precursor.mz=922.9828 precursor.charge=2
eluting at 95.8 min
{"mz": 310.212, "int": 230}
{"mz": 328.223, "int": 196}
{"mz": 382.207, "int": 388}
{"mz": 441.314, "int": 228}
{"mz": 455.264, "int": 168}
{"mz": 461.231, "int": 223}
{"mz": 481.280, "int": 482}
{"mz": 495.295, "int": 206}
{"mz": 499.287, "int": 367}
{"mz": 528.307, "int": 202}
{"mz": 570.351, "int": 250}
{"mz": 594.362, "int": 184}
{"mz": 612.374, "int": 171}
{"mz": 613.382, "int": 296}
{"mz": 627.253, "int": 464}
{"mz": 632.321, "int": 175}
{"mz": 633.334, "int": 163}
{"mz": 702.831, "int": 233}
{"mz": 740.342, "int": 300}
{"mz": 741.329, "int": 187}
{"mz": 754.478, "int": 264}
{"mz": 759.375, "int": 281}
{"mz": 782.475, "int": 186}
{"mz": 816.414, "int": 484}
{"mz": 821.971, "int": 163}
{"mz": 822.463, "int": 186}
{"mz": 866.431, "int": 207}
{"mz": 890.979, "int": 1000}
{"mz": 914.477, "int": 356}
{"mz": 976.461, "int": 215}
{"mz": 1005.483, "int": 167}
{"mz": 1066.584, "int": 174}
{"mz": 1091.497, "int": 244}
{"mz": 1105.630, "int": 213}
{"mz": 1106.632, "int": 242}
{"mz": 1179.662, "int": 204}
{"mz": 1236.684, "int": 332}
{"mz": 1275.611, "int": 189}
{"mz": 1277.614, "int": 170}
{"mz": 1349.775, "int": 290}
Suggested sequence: ITLIEALDHVLSMM(+15.99)DK 60%; ITLIEALDHVLSM(+15.99)MDK 35%
Fragment assignments, taking the likeliest candidate: 627.253 -> y5, 740.342 -> y6, 976.461 -> y8, 1091.497 -> y9, 1275.611 -> y11, 702.831 -> y12(2+), 759.375 -> y13(2+), 866.431 -> y15(2+), 328.223 -> b3, 441.314 -> b4, 570.351 -> b5, 754.478 -> b7, 1105.630 -> b10, 310.212 -> b3-H2O, 890.979 -> p-CH4SO(2+), 914.477 -> p-NH3(2+), 1106.632 -> b10 isotope

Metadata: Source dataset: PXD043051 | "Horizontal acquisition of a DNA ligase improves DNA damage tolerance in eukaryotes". This one is from Adineta vaga. Sample details: material: whole animal soluble protein extract. Protease used: trypsin. Data were collected on timsTOF Pro.